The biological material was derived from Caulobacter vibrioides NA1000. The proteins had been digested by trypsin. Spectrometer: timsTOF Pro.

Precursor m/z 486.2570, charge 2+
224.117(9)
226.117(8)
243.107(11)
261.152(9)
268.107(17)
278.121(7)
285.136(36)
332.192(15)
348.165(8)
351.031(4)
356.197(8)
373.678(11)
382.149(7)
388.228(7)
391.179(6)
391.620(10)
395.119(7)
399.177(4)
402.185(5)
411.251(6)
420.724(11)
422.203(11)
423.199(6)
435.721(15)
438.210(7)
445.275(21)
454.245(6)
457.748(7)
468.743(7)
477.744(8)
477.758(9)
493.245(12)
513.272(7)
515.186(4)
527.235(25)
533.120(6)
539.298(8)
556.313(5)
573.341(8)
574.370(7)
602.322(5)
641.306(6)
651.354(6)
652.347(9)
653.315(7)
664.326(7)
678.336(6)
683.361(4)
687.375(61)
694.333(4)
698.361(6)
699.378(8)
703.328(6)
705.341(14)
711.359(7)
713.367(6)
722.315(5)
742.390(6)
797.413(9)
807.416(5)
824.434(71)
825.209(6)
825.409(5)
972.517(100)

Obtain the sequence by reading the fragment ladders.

The neutral mass is 970.499 Da for the 2+ precursor at m/z 486.2570.

y ions: C-terminus first, starting mass water plus a proton (19.018):
y? 261.152: +242.134 = perhaps E + L/I, or K + N (order unknown)
y? 332.192: +71.040 = A
y? 445.275: +113.083 = L/I
y? 573.341: +128.066 = Q
y? 687.375: +114.034 = N
y? 824.434: +137.059 = H
MH+ exceeds the last y ion by 147.07, corresponding to F

For the b series, read from the N-terminus and start from a proton (1.007):
b2 285.136: +284.129 = perhaps F + H (order unknown)
b3 399.177: +114.041 = N
b4 527.235: +128.058 = Q
b6 711.359: +184.124 = perhaps A + L/I (order unknown)
b? 825.409: +114.050 = possibly N, or G + G
From the last b ion up to MH+ less water: 128.09 = K

The steps fix FHNQLA{114.050}K, where a mass stands for residues that they leave open. Read L as L or I.

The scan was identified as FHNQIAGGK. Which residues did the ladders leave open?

114.050: GG, 114.043 by calculation
Peptide mass: 970.498 Da (calculated).

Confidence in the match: secure
Assigned peaks: 261.152 -> y(3), 332.192 -> y(4), 445.275 -> y(5), 573.341 -> y(6), 687.375 -> y(7), 824.434 -> y(8), 285.136 -> b(2), 399.177 -> b(3), 527.235 -> b(4), 711.359 -> b(6), 825.409 -> b(8), 556.313 -> y(6)-NH3, 807.416 -> y(8)-NH3, 382.149 -> b(3)-NH3, 694.333 -> b(6)-NH3, 683.361 -> a(6), 477.744 -> parent-NH3++